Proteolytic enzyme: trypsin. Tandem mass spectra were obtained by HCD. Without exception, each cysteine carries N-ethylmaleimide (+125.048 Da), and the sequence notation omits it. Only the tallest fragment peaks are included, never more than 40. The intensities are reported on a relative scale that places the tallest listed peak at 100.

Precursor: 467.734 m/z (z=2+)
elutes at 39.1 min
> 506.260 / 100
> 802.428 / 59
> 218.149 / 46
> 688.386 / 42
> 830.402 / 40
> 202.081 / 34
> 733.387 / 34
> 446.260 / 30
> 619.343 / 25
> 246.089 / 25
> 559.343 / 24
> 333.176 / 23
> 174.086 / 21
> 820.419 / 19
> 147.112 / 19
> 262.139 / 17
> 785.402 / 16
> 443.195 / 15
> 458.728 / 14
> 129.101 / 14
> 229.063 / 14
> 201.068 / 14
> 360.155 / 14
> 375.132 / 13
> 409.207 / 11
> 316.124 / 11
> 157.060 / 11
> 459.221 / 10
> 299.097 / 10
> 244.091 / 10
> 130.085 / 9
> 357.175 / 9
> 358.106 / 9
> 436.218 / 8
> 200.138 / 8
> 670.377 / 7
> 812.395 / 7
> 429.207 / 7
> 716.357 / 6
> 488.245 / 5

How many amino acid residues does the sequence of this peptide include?
8 amino acid residues.

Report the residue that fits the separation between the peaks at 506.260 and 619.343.
Between the peaks lies a gap of 113.083, matching leucine or isoleucine (L/I), for which the residue mass is 113.084.

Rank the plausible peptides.
1. NSNLPFDK, probability 0.99

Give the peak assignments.
y1-H2O = 129.101, y1-NH3 = 130.085, y1 = 147.112, a2 = 174.086, b2 = 202.081, y2 = 262.139, b3-NH3 = 299.097, b3 = 316.124, internal PFD = 360.155, y3 = 409.207, b4 = 429.207, parent-H2O²⁺ = 458.728, parent-NH3²⁺ = 459.221, y4-H2O = 488.245, y4 = 506.260, y5 = 619.343, y6-NH3 = 716.357, y6 = 733.387, y7 = 820.419

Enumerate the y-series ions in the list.
y1, y2, y3, y4, y5, y6 and y7.